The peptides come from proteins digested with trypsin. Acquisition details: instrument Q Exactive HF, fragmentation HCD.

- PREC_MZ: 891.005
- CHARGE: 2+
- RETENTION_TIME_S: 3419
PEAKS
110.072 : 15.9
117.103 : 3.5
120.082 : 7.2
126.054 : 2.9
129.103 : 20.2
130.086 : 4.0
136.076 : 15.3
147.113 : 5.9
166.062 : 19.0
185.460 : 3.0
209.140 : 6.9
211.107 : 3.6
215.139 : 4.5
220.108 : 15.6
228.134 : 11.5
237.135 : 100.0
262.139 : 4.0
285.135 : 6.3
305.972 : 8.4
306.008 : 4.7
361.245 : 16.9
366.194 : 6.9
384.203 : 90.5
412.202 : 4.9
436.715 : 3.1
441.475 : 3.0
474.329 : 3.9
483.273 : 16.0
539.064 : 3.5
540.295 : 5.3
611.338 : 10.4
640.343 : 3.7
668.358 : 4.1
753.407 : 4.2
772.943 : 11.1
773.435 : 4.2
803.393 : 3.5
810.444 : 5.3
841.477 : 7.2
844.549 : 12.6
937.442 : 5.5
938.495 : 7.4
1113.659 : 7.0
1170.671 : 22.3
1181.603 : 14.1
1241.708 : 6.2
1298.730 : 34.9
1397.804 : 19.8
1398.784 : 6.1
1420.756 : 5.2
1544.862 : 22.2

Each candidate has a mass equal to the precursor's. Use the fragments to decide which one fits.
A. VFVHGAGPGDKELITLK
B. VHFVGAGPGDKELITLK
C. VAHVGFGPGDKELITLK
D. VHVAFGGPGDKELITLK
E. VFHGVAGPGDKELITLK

The answer is VHFVGAGPGDKELITLK, option B. Counting the matched b and y ions gives 15 for A, 20 for B, 11 for C, 14 for D and 15 for E.

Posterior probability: 99%
Fragment ions: 147.113 (y1), 361.245 (y3), 474.329 (y4), 844.549 (y7), 1113.659 (y10), 1170.671 (y11), 1241.708 (y12), 1298.730 (y13), 1397.804 (y14), 1544.862 (y15), 772.943 (y15 2+), 841.477 (y16 2+), 237.135 (b2), 384.203 (b3), 483.273 (b4), 540.295 (b5), 611.338 (b6), 668.358 (b7), 937.442 (b10), 1420.756 (b14), 129.103 (y1-H2O), 130.086 (y1-NH3), 366.194 (b3-H2O), 209.140 (a2), 215.139 (IT internal), 228.134 (VGA internal), 285.135 (HF internal), 110.072 (imm H), 120.082 (imm F)